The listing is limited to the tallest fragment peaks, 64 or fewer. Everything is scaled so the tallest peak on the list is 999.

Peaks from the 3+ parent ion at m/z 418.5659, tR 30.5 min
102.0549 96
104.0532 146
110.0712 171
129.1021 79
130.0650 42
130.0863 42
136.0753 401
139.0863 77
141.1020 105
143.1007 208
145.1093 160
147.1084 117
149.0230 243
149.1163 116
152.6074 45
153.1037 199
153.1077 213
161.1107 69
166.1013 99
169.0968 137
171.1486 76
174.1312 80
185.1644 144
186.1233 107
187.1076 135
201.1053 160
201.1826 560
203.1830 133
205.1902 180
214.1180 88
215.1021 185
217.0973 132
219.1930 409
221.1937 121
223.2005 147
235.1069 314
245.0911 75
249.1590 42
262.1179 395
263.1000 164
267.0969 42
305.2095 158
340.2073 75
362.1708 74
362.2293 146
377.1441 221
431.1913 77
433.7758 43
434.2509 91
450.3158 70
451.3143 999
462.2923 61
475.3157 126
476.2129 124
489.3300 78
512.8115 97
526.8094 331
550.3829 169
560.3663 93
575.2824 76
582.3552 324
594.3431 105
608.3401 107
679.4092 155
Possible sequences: {"VDFNVPMK(+304.21)": "99%"}
Mods: an iTRAQ 8-plex tag on K8
Formula: C50[13C]7H92N13[15N]O15S
Precursor error: -2.7 ppm
Matched intensity: 26%
Cleavages seen: 6 of 7
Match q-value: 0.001
Measured neutral mass: 1252.676 Da
Order not shown by the fragments: V1-D2
Interpreted peaks: y1 (451.3143), y2 (582.3552), int DFN (377.1441), b2 (215.1021), tag ion (305.2095), y3 (679.4092), M immonium (104.0532), a2 (187.1076), b4 (476.2129), b5 (575.2824), y3++ (340.2073), b3 (362.1708)

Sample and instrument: The peptides result from digestion with trypsin. These spectra were measured on Q Exactive.